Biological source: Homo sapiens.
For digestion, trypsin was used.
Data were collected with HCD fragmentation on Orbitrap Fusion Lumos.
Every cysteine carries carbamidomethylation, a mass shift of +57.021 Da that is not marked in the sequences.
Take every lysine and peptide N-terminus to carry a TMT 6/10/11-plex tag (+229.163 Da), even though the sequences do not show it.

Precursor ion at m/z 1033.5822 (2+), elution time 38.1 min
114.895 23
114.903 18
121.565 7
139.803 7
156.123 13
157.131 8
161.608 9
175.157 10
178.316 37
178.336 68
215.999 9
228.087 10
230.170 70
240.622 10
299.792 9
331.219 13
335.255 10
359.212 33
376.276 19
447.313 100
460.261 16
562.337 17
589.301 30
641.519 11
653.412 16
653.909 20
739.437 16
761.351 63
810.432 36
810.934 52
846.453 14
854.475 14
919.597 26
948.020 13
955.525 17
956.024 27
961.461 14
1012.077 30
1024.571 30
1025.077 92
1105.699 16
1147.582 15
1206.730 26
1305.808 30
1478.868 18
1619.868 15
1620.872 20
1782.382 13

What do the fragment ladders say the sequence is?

The precursor ion at m/z 1033.5822 carries charge 2+, so its neutral mass is 2065.150 Da.

Start at 19.018 (water plus a proton) and follow the y series from the C-terminus:
y1 376.276: +357.258 = K(+229.16)
y2 447.313: +71.037 = A
y3 562.337: +115.024 = D
y4 919.597: +357.260 = K(+229.16)
y6 1105.699: +186.102 = a gap that fits S + V (order open)
y7 1206.730: +101.031 = T
y8 1305.808: +99.078 = V
Last y ion to whole peptide (MH+): 760.35 = a gap (residues unknown)

b fragments, read from the N-terminus, starting with one proton (1.007):
b1 359.212: +358.205 = E with the terminal +229.16
b2 460.261: +101.049 = T
b3 589.301: +129.040 = E
b5 761.351: +172.050 = a gap that fits D + G (order open)
b7 961.461: +200.110 = a gap that fits L/I + S, or T + V (order open)

Reading, N- to C-terminus: ETE<172.050>VT<186.102>KDAK (unresolved stretches are given as masses).

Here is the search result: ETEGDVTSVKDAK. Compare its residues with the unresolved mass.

GD weighs 172.048, for the gap of 172.050.
SV weighs 186.100, for the gap of 186.102.
Calculated mass 2065.151 Da; observed 2065.150 Da.

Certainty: 0.99
Fragment ions:
447.313: y2
1025.077: precursor-NH3(2+)
230.170: cleaved tag
761.351: b5
810.934: b11(2+)+i
810.432: b11(2+)
359.212: b1
1305.808: y8
1024.571: precursor-H2O(2+)
589.301: b3
919.597: y4
1206.730: y7
1620.872: b11+i
653.909: y8(2+)+i
376.276: y1
562.337: y3
1105.699: y6
739.437: y10(2+)
460.261: b2
653.412: y8(2+)
1147.582: b9
1619.868: b11
854.475: y12(2+)
961.461: b7
331.219: a1